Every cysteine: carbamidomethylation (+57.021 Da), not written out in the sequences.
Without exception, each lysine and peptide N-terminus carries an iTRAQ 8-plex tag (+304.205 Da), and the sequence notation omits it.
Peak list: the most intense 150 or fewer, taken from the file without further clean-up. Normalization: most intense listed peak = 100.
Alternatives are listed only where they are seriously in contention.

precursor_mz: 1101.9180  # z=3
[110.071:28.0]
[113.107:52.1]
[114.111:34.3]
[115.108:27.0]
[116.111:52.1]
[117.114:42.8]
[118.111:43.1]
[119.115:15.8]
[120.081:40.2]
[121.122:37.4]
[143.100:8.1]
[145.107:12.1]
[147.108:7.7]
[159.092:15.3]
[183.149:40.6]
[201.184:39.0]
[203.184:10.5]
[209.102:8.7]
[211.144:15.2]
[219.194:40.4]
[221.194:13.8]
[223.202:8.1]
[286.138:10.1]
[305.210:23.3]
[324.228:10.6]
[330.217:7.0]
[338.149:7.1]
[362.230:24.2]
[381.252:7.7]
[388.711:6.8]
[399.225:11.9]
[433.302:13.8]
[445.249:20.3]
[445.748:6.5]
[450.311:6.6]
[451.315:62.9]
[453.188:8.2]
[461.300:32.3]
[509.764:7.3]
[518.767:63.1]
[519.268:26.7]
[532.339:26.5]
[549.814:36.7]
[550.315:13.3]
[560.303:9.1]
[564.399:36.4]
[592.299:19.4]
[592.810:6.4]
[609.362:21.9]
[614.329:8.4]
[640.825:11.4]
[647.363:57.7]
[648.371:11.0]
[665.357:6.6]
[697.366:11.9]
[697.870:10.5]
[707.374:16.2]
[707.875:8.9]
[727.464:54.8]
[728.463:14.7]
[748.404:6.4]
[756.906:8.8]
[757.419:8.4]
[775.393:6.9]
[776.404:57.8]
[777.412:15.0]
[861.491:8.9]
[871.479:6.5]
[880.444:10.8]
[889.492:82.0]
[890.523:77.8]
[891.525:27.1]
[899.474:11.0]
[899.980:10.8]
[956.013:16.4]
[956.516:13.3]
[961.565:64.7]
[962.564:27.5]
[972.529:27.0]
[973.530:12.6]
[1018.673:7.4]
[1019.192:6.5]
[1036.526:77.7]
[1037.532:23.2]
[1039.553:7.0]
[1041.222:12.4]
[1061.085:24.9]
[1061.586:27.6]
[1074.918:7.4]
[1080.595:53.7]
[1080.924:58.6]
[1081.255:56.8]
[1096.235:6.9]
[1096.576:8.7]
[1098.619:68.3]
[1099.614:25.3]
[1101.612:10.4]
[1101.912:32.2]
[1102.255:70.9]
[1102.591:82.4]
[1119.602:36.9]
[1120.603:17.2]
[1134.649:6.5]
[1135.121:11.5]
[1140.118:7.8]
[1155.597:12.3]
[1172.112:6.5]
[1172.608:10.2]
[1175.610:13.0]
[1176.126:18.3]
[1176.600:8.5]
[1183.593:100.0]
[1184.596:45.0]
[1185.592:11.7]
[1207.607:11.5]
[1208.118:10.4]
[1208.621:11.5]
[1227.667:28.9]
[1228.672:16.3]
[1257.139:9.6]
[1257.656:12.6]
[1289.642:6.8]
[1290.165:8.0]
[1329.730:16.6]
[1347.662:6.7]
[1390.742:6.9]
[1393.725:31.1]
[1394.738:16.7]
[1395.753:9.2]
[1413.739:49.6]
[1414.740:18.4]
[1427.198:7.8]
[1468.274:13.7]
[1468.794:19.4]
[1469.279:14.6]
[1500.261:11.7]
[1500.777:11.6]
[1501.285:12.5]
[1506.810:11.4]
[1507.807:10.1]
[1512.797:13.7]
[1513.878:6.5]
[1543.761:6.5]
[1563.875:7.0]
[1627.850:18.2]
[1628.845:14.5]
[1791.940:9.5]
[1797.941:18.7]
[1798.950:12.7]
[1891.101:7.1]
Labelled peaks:
ion	m/z
y1 +K	451.315
y2 +L	564.399
y3 +Y	727.464
y4 +Y	890.523
y5 +A	961.565
y6 +H	1098.619
y6++	549.814
y7 +E	1227.667
y7++	614.329
y8 +W	1413.739
y8++	707.374
y9 +V	1512.797
y9++	756.906
y10 +D	1627.850
y12 +GL	1797.941
y12++	899.474
y13++ +L	956.013
y15++ +PI	1061.085
b1 +G	362.230
b2 +V	461.300
b3 +A	532.339
b4 +D	647.363
b5 +E	776.404
b6 +I	889.492
b7 +M(ox)	1036.526
b8 +F	1183.593
b10 +PI	1393.725
b11 +L	1506.810
b14 +GLD	1791.940
b19++	1207.607
b6-H2O	871.479
b7-CH4SO	972.529
b10-CH4SO	1329.730
a2	433.302
a6	861.491
a8	1155.597
precursor+++	1101.912
internal-PI-CO	183.149
internal-HA	209.102
internal-PI	211.144
internal-VAD	286.138
internal-PIL	324.228
internal-LGLD	399.225
internal-WEH	453.188
internal-PILGLD	609.362
imm(H)	110.071
imm(W)	159.092
tag ion	305.210
reporter ion	113.107
reporter ion	114.111
reporter ion	115.108
reporter ion	116.111
reporter ion	117.114
reporter ion	118.111
reporter ion	119.115
reporter ion	121.122
y6++ isotope	550.315
b4 isotope	648.371
y8++ isotope	707.875
y3 isotope	728.463
b5 isotope	777.412
y4 isotope	891.525
y12++ isotope	899.980
y13++ isotope	956.516
y5 isotope	962.564
b7-CH4SO isotope	973.530
b7 isotope	1037.532
y15++ isotope	1061.586
y6 isotope	1099.614
precursor+++ isotope	1102.255
precursor+++ 2nd isotope	1102.591
b8 isotope	1184.596
b8 2nd isotope	1185.592
b19++ isotope	1208.118
b19++ 2nd isotope	1208.621
y7 isotope	1228.672
b10 isotope	1394.738
b10 2nd isotope	1395.753
y8 isotope	1414.740
b11 isotope	1507.807
y10 isotope	1628.845
y12 isotope	1798.950
Peptide: GVADEIM(ox)FPILGLDVWEHAYYLK
Confidence: very high
Modified residues: oxidation on M7
Mass error: -5.7 ppm
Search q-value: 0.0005
Protein match: Superoxide dismutase (PTTT1_LOCUS13902, A0A8J9S3M0)
Protein's organism: Phaeodactylum tricornutum
Stretches of unproven order: P9-I10, G12-L13

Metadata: The specimen is from Phaeodactylum tricornutum. Protease for the digest: trypsin. The mass spectrometer used for acquisition was LTQ Orbitrap Velos.